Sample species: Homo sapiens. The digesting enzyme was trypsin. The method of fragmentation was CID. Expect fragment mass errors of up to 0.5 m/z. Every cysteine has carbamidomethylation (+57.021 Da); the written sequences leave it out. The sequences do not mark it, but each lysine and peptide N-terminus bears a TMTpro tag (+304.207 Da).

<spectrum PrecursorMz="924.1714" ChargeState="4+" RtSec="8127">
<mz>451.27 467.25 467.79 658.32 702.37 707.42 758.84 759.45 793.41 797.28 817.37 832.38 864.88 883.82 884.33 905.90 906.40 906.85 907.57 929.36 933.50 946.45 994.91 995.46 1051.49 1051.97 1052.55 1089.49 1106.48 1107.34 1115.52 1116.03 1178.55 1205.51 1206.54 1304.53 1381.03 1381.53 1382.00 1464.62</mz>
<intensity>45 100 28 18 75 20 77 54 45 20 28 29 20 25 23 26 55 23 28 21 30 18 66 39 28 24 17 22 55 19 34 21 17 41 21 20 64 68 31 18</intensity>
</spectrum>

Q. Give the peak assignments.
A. b5(2+) 467.25, y5 702.37, b10(2+) 758.84, y6 817.37, b12(2+) 864.88, y7-17 or b13(2+) 929.36, b5 933.50, y7 946.45, b14(2+) 994.91, b15(2+) 1051.49, y17(2+) 1089.49, y8 1106.48, y8 iso1 1107.34, b16(2+) 1115.52, y9 1205.51, y9 iso1 1206.54, y10 1304.53, y22(2+) 1381.53, y11 1464.62

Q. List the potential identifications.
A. RPYPDPEDEIPDEMIQCVVCEDWFHGR 99%

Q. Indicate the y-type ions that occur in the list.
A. y5, y6, y7, y8, y9, y10, y11, y17 and y22.

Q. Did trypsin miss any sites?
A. No missed sites.

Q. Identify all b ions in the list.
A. b5, b10, b12, b14, b15 and b16.

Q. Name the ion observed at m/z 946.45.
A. Ion y7 is the peak at m/z 946.45: the last 7 residues (EDWFHGR), charge 1+.